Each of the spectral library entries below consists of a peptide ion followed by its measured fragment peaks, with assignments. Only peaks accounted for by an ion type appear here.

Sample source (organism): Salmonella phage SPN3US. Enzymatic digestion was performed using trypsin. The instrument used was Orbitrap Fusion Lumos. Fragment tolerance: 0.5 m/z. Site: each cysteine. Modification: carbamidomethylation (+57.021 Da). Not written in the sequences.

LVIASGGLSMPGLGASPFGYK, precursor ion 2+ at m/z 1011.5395
> 185.2 371 <a2>;
> 213.2 520 <b2>;
> 326.2 253 <b3>;
> 367.2 224 <y3>;
> 397.3 135 <b4>;
> 598.4 190 <b7>;
> 611.3 576 <y5>;
> 612.2 129 <y5 13C>;
> 698.3 262 <y6>;
> 711.5 131 <b8>;
> 826.5 206 <y8>;
> 1002.4 119 <prec-H2O^2+>;
> 1093.4 999 <y11>;
> 1094.5 167 <y11 13C>;
> 1311.5 127 <y13>
Conf.: 99%

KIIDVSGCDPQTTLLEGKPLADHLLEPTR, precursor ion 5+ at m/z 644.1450
> 327.2 221 <a3>;
> 355.2 228 <b3>;
> 373.2 395 <y3>;
> 470.3 264 <b4>;
> 502.2 273 <y4>;
> 541.3 220 <a5>;
> 569.3 424 <b5>;
> 615.3 523 <y5>;
> 616.3 203 <y5 13C>;
> 631.4 999 <y11^2+>;
> 635.4 326 <y17^3+>;
> 668.9 285 <y18^3+>;
> 723.8 313 <y13^2+>;
> 728.3 272 <y6>;
> 743.9 664 <y20^3+>;
> 788.5 292 <y14^2+>;
> 845.4 250 <a8 or y15^2+>;
> 952.2 219 <y17^2+>;
> 988.3 324 <b9>;
> 1261.6 228 <y11>
Conf.: 99%

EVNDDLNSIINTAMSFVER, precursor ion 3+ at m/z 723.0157
> 175.1 230 <y1>;
> 201.1 639 <a2>;
> 229.1 239 <b2>;
> 315.2 133 <a3>;
> 325.1 190 <b3-H2O>;
> 403.2 149 <y3>;
> 440.1 133 <b4-H2O>;
> 518.9 163 <y9-H2O^2+>;
> 550.2 286 <y4>;
> 555.1 247 <b5-H2O>;
> 637.3 646 <y5>;
> 638.2 270 <y5 13C>;
> 641.1 117 <y11^2+>;
> 686.2 120 <b6>;
> 768.3 999 <y6>;
> 769.3 447 <y6 13C>;
> 839.3 658 <y7>;
> 840.3 303 <y7 13C>;
> 869.3 237 <b8-H2O>;
> 887.2 191 <b8>;
> 888.2 123 <b8 13C>;
> 940.3 366 <y8>;
> 941.3 224 <y8 13C>;
> 1054.4 641 <y9>;
> 1055.3 448 <y9 13C>;
> 1167.5 236 <y10>;
> 1168.4 190 <y10 13C>
Conf.: 99%

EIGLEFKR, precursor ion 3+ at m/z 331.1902
> 102.1 109 <a1>;
> 120.2 91 <immonium F>;
> 175.1 436 <y1>;
> 215.2 240 <a2>;
> 225.1 53 <b2-H2O>;
> 225.8 101 <y3^2+ or y5-H2O^3+>;
> 243.1 63 <b2>;
> 281.2 427 <y4-H2O^2+>;
> 286.2 95 <y2-NH3>;
> 290.2 47 <y4^2+>;
> 303.2 199 <y2>;
> 346.8 161 <y5^2+>;
> 375.3 229 <y6^2+>;
> 433.2 53 <y3-NH3>;
> 450.2 593 <y3>;
> 451.3 77 <y3 13C>;
> 561.2 157 <y4-H2O>;
> 579.2 999 <y4>;
> 580.2 182 <y4 13C>;
> 749.3 57 <y6>
Conf.: 99%

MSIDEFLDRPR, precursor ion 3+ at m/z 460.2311
> 104.1 239 <immonium M>;
> 120.2 104 <immonium F>;
> 175.2 80 <y1>;
> 191.1 134 <a2>;
> 201.1 81 <b2-H2O>;
> 214.8 144 <y3^2+>;
> 219.1 93 <b2>;
> 272.2 99 <y2>;
> 402.3 138 <y6^2+>;
> 428.3 194 <y3>;
> 457.9 58 <y7-H2O^2+>;
> 466.8 351 <y7^2+>;
> 524.4 347 <y8^2+>;
> 526.3 48 <y4-NH3>;
> 580.8 372 <y9^2+>;
> 615.4 67 <y10-H2O^2+>;
> 624.4 999 <y10^2+>;
> 639.3 56 <y5-NH3>;
> 1030.4 53 <y8-NH3>
Conf.: 99%